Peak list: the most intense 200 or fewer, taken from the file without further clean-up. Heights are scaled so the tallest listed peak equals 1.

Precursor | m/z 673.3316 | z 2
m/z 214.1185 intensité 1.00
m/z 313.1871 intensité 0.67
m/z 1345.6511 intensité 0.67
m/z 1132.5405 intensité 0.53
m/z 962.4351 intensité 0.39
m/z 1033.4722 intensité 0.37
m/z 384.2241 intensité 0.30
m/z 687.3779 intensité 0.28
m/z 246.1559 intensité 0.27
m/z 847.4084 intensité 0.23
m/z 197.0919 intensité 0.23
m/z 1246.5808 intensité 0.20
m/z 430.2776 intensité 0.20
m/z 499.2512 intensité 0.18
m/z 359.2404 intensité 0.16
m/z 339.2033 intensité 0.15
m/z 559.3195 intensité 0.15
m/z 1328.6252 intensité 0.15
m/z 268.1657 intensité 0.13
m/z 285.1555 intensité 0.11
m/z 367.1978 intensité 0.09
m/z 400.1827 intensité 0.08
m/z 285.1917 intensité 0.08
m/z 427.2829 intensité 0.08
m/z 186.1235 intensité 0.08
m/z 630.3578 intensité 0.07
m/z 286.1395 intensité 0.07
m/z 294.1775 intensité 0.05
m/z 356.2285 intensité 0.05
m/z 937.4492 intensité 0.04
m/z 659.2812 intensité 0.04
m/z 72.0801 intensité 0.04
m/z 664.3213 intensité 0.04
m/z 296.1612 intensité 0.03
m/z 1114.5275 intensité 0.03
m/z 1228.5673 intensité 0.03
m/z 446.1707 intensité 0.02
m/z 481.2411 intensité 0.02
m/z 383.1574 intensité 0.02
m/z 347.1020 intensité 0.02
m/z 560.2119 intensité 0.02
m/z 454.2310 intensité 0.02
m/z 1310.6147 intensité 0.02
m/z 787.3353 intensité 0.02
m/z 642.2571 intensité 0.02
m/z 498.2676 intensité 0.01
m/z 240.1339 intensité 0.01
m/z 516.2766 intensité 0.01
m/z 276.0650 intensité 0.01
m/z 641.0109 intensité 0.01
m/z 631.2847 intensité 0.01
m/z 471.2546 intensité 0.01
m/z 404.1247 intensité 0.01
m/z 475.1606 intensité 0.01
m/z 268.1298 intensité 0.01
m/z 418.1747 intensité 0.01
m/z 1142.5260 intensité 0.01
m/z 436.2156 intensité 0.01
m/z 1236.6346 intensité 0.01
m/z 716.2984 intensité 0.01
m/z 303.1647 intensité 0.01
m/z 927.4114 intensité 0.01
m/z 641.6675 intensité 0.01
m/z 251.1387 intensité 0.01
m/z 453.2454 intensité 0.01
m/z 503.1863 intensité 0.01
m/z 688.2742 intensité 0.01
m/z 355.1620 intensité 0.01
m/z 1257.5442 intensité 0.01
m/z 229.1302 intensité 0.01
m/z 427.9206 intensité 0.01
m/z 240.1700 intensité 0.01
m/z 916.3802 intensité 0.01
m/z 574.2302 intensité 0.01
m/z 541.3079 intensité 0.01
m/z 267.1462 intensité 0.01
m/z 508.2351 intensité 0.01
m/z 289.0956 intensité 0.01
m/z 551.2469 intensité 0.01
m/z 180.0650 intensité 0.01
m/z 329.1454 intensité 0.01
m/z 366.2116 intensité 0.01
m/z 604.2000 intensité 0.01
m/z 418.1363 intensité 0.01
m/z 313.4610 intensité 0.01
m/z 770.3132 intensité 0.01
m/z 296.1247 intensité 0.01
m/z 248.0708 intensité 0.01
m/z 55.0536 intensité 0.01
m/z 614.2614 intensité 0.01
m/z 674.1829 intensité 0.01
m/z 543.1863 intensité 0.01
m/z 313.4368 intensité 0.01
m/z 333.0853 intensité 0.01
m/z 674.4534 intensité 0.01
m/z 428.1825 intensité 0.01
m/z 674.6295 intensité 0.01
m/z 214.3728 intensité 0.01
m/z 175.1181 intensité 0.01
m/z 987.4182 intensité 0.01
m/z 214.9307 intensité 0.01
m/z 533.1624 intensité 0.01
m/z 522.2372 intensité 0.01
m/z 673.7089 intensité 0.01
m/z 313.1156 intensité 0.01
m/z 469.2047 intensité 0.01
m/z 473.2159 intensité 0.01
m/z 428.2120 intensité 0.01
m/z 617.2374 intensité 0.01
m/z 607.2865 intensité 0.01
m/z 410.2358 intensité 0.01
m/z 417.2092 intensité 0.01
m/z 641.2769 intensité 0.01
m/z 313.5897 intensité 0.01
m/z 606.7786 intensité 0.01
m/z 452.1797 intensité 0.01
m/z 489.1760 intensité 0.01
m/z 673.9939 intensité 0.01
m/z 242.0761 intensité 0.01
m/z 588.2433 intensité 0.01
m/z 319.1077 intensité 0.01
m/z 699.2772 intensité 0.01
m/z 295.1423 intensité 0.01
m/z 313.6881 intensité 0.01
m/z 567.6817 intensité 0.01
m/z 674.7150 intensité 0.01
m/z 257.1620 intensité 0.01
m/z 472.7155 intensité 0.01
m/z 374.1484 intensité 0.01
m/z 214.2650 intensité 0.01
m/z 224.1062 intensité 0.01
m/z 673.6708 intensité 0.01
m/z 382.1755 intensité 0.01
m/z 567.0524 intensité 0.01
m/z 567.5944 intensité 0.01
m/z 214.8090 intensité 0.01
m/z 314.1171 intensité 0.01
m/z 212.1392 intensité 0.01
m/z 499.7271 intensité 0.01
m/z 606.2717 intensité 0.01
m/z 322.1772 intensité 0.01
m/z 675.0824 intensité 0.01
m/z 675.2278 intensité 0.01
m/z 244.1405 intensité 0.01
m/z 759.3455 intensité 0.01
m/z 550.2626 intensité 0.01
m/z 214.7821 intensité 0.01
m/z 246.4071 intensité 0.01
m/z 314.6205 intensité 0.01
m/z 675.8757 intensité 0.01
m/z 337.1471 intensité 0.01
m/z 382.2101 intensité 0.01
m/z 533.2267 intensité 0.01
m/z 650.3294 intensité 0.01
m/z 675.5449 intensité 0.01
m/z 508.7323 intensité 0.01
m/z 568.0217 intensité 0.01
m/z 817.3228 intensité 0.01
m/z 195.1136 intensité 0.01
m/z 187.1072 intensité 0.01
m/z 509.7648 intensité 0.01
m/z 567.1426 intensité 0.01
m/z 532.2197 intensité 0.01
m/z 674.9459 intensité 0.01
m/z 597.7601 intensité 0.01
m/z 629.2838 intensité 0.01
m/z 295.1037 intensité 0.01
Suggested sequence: VNVADC(+57.02)GAEALAR
Confidence in the match: 99%
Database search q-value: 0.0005
Annotated peaks: 175.1181 (y1) | 246.1559 (y2) | 359.2404 (y3) | 430.2776 (y4) | 559.3195 (y5) | 630.3578 (y6) | 687.3779 (y7) | 847.4084 (y8) | 962.4351 (y9) | 1033.4722 (y10) | 1132.5405 (y11) | 1246.5808 (y12) | 214.1185 (b2) | 313.1871 (b3) | 384.2241 (b4) | 499.2512 (b5) | 659.2812 (b6) | 716.2984 (b7) | 787.3353 (b8) | 916.3802 (b9) | 987.4182 (b10) | 229.1302 (y2-NH3) | 541.3079 (y5-H2O) | 472.7155 (y9-H2O(2+)) | 508.2351 (y10-H2O(2+)) | 1114.5275 (y11-H2O) | 1228.5673 (y12-H2O) | 197.0919 (b2-NH3) | 296.1612 (b3-NH3) | 366.2116 (b4-H2O) | 367.1978 (b4-NH3) | 481.2411 (b5-H2O) | 641.2769 (b6-H2O) | 642.2571 (b6-NH3) | 699.2772 (b7-NH3) | 770.3132 (b8-NH3) | 186.1235 (a2) | 285.1917 (a3) | 356.2285 (a4) | 471.2546 (a5) | 631.2847 (a6) | 759.3455 (a8) | 664.3213 (precursor-H2O(2+)) | 1345.6511 (precursor) | 248.0708 (int(DC(+57.02)-CO)) | 276.0650 (int(DC(+57.02))) | 285.1555 (int(NVA)) | 286.1395 (int(VAD)) | 289.0956 (int(C(+57.02)GA)) | 329.1454 (int(GAEA)) | 333.0853 (int(DC(+57.02)G)) | 347.1020 (int(ADC(+57.02))) | 400.1827 (int(NVAD)) | 404.1247 (int(ADC(+57.02)G)) | 418.1363 (int(C(+57.02)GAE)) | 446.1707 (int(VADC(+57.02))) | 72.0801 (immonium V) | 508.7323 (y10-H2O(2+) 13C)

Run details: Conditions of this sample: extract: tryptic peptide digest. The protease used was trypsin. MS instrument: timsTOF HT.